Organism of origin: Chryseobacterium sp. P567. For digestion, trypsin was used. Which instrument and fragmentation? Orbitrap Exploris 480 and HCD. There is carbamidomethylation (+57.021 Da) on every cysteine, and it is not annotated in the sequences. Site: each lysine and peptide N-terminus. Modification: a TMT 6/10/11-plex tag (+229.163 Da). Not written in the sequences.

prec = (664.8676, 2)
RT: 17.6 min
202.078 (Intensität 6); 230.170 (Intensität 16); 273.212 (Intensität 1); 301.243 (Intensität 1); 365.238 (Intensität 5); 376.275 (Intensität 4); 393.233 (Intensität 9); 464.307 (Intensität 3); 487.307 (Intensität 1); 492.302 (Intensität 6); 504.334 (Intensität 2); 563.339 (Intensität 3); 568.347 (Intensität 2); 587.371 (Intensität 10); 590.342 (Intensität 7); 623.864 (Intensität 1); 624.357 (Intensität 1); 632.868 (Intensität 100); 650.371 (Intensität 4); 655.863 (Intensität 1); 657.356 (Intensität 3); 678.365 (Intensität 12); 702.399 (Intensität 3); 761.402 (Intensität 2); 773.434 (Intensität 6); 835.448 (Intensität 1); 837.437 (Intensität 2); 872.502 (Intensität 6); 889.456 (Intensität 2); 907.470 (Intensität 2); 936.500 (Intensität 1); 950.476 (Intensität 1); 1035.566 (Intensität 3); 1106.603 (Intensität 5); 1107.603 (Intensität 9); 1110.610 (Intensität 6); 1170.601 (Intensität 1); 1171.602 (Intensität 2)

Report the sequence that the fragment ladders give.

Precursor record: m/z 664.8676 | charge 2+ | neutral mass 1327.721 Da.

y series, C-terminal end first, starting from the mass of water plus a proton (19.018):
y1 376.275: +357.257 = K(+229.16)
y2 504.334: +128.059 = Q
y(n) 837.437: +333.103 = a mass that would fit M(+15.99) + W
y(n) 936.500: +99.063 = V
Last y ion to MH+: 392.23 = Y with the terminal +229.16

Reading from the N-terminal end, the b series starts at a proton (1.007):
b1 393.233: +392.226 = Y with the terminal +229.16
b2 492.302: +99.069 = V
b3 563.339: +71.037 = A
b4 678.365: +115.026 = D
MH+ less water exceeds the last b ion by 632.35, corresponding to a gap (residues unknown)

From b 678.365, y 504.334 and the neutral mass: 147.04 = M(+15.99)

The peptide that matches is YVADM(ox)QK, with a calculated mass of 1327.721 Da.

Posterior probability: 0.99
Fragment assignments:
376.28  y1
504.33  y2
837.44  y5
936.50  y6
393.23  b1
492.30  b2
563.34  b3
678.37  b4
487.31  y2-NH3
587.37  y3-CH4SO
702.40  y4-CH4SO
773.43  y5-CH4SO
872.50  y6-CH4SO
761.40  b5-CH4SO
889.46  b6-CH4SO
365.24  a1
464.31  a2
650.37  a4
632.87  precursor-CH4SO^2
655.86  precursor-H2O^2
230.17  tag ion